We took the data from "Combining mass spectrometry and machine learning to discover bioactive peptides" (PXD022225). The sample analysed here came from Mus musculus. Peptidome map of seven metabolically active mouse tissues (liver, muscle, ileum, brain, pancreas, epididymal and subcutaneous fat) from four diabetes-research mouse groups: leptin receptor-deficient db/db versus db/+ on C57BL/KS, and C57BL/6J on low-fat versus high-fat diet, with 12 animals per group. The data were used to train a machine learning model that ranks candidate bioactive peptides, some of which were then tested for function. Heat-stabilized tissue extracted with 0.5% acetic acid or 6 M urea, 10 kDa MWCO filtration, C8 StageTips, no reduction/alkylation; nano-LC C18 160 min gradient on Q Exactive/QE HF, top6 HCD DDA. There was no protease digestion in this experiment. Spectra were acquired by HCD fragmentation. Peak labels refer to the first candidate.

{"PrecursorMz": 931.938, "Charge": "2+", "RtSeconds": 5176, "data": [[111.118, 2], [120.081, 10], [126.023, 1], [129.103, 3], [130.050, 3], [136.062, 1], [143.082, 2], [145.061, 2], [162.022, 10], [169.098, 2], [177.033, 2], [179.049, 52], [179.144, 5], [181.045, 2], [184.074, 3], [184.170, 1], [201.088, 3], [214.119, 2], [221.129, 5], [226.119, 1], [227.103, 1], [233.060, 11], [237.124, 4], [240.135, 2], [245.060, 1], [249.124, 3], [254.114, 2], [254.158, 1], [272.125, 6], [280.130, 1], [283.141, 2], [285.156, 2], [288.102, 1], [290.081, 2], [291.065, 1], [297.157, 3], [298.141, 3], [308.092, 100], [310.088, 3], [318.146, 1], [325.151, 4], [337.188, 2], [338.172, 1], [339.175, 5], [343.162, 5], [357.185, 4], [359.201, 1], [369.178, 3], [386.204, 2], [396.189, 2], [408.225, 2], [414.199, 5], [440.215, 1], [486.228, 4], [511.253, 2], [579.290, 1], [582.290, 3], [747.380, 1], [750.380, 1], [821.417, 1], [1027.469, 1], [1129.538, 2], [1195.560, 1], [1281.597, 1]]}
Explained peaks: 120.08 (F immonium); 272.13 (b(3)); 414.20 (b(5)); 343.16 (b(4)); 237.12 (y(2)); 325.15 (b(4)-H2O); 201.09 (b(2)); 582.29 (b(7)); 254.11 (b(3)-H2O); 386.20 (a(5)); 396.19 (b(5)-H2O); 511.25 (b(6)); 750.38 (b(9)); 338.17 (y(3)); 821.42 (b(10)); 1281.60 (y(13))
Top hit: EAAAAPAPAAGPGQMSFTFA
Reliability: 99%
Modified residues: none
Theoretical neutral mass: 1861.8669 Da
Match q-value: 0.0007
Precursor neutral mass: 1861.861 Da
Order not shown by the fragments: E1-A2, P8-A9, G11-F17, F19-A20